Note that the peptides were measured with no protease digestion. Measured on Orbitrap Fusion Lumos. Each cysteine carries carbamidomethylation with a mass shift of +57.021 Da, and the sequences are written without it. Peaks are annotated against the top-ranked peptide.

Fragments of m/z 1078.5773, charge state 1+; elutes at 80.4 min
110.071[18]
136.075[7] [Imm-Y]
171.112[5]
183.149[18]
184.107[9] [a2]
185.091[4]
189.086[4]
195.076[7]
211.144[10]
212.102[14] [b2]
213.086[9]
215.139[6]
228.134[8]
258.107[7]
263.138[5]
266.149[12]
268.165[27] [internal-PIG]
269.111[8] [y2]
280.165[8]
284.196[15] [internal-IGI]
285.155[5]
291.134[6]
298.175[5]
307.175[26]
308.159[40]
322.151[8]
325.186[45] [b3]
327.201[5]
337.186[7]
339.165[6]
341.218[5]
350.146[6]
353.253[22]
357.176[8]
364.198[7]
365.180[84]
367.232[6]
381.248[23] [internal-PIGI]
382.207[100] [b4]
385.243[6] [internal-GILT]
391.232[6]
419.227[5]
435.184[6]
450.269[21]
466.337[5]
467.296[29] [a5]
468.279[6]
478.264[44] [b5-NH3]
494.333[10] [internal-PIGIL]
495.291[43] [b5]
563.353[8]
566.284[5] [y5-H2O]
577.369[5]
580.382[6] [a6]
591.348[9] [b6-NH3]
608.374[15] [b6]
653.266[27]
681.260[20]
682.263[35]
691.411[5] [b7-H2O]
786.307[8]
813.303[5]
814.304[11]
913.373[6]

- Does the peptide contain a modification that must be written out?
  No, there is none to report.

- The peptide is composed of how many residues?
  A total of 10 residues.

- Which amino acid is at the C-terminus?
  Tyrosine (Y).

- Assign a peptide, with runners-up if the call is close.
  NPIGILTTSY [99%]

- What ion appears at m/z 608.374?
  The identity of the m/z 608.374 peak is b6: the first 6 residues (NPIGIL), charge 1+.

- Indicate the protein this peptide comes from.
  Protein phosphatase PTC7 homolog (PPTC7, Q8NI37, Homo sapiens), residues 114 to 123.

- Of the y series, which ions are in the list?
  y2.

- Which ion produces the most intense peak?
  You are looking at b4 at m/z 382.207, which corresponds to the first 4 residues (NPIG), charge 1+.